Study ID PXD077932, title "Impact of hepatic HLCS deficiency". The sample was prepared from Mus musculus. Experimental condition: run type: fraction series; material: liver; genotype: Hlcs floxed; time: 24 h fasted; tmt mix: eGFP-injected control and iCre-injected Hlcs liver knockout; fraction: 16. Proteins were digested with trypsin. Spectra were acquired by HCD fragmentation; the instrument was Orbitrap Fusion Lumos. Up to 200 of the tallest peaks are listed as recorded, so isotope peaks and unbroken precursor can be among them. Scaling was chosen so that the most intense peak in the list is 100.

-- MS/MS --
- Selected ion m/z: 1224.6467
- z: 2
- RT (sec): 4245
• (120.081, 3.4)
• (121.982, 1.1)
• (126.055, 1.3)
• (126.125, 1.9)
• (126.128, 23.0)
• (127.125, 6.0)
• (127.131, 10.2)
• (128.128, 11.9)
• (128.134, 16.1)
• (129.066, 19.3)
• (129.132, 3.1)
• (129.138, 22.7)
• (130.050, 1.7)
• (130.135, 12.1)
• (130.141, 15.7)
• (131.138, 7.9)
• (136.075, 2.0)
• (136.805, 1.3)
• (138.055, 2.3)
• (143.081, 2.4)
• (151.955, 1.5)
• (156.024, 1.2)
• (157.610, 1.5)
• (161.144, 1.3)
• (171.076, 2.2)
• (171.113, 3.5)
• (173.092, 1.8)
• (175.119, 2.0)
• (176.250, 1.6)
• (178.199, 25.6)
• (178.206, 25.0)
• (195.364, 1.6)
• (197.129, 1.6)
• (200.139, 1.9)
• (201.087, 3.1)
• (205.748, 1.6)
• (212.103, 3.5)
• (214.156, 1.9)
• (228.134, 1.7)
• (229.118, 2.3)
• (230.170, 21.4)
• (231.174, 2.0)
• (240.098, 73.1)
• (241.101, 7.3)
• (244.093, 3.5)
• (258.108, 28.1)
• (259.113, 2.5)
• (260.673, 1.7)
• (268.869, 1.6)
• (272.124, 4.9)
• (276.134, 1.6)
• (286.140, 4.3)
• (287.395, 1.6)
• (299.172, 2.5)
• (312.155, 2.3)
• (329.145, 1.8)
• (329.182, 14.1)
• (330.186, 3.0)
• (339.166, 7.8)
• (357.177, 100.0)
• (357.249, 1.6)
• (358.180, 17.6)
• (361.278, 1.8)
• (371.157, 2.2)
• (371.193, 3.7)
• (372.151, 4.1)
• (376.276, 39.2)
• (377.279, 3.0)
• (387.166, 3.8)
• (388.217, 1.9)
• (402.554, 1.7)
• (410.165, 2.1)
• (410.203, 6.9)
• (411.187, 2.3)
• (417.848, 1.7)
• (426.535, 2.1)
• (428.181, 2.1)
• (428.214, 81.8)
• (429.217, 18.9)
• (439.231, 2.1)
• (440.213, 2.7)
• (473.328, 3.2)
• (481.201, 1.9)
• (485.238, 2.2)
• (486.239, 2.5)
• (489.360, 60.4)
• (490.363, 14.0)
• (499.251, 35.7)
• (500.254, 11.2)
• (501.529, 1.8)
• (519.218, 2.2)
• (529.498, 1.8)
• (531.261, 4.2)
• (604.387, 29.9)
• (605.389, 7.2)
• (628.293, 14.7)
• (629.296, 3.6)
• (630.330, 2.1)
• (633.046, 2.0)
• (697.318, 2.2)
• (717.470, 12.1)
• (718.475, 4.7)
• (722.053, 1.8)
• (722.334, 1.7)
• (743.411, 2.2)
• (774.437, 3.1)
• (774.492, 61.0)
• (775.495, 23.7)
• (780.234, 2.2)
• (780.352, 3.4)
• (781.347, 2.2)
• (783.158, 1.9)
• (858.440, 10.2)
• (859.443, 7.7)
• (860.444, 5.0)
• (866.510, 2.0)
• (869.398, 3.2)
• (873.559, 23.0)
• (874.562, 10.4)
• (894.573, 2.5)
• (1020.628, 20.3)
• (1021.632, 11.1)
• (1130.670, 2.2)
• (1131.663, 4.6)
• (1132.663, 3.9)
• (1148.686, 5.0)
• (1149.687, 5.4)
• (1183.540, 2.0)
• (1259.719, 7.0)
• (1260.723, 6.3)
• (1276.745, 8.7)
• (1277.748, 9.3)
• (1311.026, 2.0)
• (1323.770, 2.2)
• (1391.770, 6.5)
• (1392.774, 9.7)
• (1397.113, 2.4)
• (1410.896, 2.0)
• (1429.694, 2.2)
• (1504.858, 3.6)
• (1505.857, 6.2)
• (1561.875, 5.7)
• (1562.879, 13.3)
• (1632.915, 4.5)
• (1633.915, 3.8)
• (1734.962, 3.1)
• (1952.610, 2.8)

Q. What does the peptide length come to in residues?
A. 21 residues.

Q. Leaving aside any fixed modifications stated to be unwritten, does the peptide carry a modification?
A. Yes (acetylation on the N-terminus and a TMT 6/10/11-plex tag on K21).

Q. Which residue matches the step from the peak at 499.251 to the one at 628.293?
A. The difference is 129.042, which corresponds to glutamate (E), residue mass 129.043.

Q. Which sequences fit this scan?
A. [Acetyl]-SQVAAESTAGLDQQFVGLDLK[TMT6plex]
Match confidence: near certain
Also possible: none

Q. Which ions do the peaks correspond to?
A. 357.18 b3, 428.21 b4, 240.10 b2-H2O, 774.49 y5, 489.36 y2, 376.28 y1, 499.25 b5, 604.39 y3, 258.11 b2, 775.50 y5 isotope, 873.56 y6, 126.13 tag reporter, 129.14 tag reporter, 230.17 intact tag, 1020.63 y7, 129.07 int(AG), 429.22 b4 isotope, 358.18 b3 isotope, 128.13 tag reporter, 130.14 tag reporter, 628.29 b6, 329.18 a3, 490.36 y2 isotope, 717.47 y4, 130.14 tag reporter, 128.13 tag reporter, 500.25 b5 isotope, 1021.63 y7 isotope, 874.56 y6 isotope, 127.13 tag reporter, 1392.77 y10 isotope, 1277.75 y9 isotope, 1276.75 y9, 131.14 tag reporter, 339.17 b3-H2O, 241.10 b2-H2O isotope, 605.39 y3 isotope, 1259.72 y9-NH3, 410.20 b4-H2O, 1391.77 y10, 1260.72 y9-NH3 isotope, 1505.86 y11 isotope, 127.13 tag reporter, 1561.88 y12, 1149.69 y8 isotope, 1148.69 y8, 272.12 int(AAE), 718.48 y4 isotope, 1131.66 y8-NH3, 1632.92 y13, 286.14 int(GLD), 372.15 int(DQQ), 1132.66 y8-NH3 isotope, 1633.92 y13 isotope, 371.19 int(VAAE), 629.30 b6 isotope, 1504.86 y11, 244.09 int(DQ), 171.11 int(VA), 120.08 immonium F, 869.40 b9-H2O, 129.13 tag reporter, 201.09 int(AE), 377.28 y1 isotope, 330.19 a3 isotope, 299.17 int(QVA), 259.11 b2 isotope, 143.08 int(AA), 411.19 b4-NH3, 229.12 int(LD), 697.32 b7-H2O, 485.24 int(LDQQ), 1130.67 y8-H2O, 519.22 int(DQQF), 231.17 intact tag isotope, 126.13 tag reporter, 200.14 int(QV-CO), 173.09 int(TA), 228.13 int(QV), 276.13 int(QF)

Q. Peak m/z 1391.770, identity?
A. m/z 1391.770 is assigned as y10, that is, the last 10 residues (DQQFVGLDLK), charge 1+.